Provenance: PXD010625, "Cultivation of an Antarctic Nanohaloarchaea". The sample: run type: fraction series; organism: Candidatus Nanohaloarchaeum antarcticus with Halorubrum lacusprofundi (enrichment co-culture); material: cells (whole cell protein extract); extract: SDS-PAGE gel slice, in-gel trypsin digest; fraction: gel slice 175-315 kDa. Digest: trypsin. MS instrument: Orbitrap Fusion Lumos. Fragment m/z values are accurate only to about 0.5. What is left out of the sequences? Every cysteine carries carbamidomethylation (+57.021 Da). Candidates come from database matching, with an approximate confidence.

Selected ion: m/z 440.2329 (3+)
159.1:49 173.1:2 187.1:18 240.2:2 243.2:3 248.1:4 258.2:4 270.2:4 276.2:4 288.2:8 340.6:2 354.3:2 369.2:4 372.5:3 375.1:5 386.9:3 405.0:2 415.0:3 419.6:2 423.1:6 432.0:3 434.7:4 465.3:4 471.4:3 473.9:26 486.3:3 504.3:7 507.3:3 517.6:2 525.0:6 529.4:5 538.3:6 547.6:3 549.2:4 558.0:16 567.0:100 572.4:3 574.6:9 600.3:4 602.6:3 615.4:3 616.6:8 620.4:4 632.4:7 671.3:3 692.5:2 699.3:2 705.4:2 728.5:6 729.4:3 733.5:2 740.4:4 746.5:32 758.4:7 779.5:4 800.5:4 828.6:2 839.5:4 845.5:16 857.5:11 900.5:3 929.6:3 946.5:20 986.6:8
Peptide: SVGETVNKEVEK (99%)
Chemical formula: C55H95N15O22
Calculated mass: 1317.6776 Da
Mass error: -0.6 ppm
Share of listed intensity explained: 61%
Cleavages seen: 8 of 11
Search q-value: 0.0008
Precursor neutral mass: 1317.677 Da
Residues the ladder does not order: S1-V2, E9-V10, E11-K12
Peak labels: 567.0 -> y10++ | 159.1 -> a2 | 746.5 -> y6 | 473.9 -> y8++ | 946.5 -> y8 | 187.1 -> b2 | 558.0 -> y10-H2O++ | 845.5 -> y7 | 632.4 -> y5 | 504.3 -> y4 | 538.3 -> y9++ | 276.2 -> y2 | 258.2 -> y2-H2O | 486.3 -> y4-H2O